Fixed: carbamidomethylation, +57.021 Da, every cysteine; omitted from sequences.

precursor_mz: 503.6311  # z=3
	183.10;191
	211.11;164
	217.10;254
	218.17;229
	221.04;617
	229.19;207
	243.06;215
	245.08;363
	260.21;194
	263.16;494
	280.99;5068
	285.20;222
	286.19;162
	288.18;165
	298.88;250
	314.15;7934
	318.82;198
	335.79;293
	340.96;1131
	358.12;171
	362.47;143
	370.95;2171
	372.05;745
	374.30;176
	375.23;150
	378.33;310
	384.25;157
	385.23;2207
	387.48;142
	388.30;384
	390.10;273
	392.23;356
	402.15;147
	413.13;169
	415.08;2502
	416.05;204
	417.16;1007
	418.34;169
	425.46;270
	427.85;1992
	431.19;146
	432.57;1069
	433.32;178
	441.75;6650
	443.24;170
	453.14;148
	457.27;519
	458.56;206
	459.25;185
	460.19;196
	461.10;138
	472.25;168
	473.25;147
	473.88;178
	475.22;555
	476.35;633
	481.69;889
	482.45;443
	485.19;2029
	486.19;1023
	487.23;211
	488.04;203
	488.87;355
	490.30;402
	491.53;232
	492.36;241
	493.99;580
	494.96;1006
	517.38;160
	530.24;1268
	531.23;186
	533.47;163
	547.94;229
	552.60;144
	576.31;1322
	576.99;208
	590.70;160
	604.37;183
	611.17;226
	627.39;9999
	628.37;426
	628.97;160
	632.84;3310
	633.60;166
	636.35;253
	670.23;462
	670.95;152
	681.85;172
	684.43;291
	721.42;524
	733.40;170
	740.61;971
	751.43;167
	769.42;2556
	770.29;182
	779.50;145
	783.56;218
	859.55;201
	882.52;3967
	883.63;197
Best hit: RELALSVLETHLK
Probability: 0.75
Alternative assignments: none in contention
Neutral mass: 1507.871 Da
Annotation:
  627.39 y5
  314.15 y5^2
  740.61 y6
  280.99 y7^3
  335.79 b6^2
  769.42 b7
  385.23 b7^2
  882.52 b8
  441.75 b8^2
  370.95 y6^2 or y10^3
  628.37 y5+i
  770.29 b7+i
  883.63 b8+i

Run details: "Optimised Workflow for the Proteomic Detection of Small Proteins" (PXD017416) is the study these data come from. Origin (species): Bacillus subtilis subsp. subtilis str. 168. Experimental condition: strain: 168 trp+; material: cells; extract: Lys-C digest; method: LTQ Orbitrap Elite, CID. Dissociation method: CID. Low-resolution MS/MS; allow 0.5 m/z on fragment masses.